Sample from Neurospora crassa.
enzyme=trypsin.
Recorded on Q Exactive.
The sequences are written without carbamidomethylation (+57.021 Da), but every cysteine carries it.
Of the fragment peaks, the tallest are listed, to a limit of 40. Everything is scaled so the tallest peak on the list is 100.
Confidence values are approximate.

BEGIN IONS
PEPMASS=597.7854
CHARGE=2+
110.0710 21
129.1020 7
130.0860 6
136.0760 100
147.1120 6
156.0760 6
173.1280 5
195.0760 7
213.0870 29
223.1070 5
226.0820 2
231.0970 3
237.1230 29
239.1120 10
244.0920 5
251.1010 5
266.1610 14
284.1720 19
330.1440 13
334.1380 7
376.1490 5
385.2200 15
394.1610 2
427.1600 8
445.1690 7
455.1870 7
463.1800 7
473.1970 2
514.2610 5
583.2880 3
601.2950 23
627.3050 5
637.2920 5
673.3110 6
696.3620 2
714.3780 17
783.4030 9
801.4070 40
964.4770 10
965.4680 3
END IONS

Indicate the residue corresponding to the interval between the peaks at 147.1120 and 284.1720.
The gap comes to 137.0600. The residue that fits is histidine (H), residue mass 137.0589.

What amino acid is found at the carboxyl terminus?
K (lysine).

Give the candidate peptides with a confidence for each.
[+42.0106]-STYSLSETHK - almost certain, 99%

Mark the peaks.
y1 (147.11) | y2 (284.17) | y3 (385.22) | y4 (514.26) | y5 (601.30) | y6 (714.38) | y7 (801.41) | y8 (964.48) | b2 (231.10) | b3 (394.16) | y1-H2O (129.10) | y1-NH3 (130.09) | y2-H2O (266.16) | y5-H2O (583.29) | y6-H2O (696.36) | y7-H2O (783.40) | b2-H2O (213.09) | b3-H2O (376.15) | b4-H2O (463.18) | internal-YS-CO (223.11) | internal-TH (239.11) | internal-YS (251.10) | internal-SETH (455.19) | H immonium (110.07) | Y immonium (136.08)

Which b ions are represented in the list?
b2 and b3.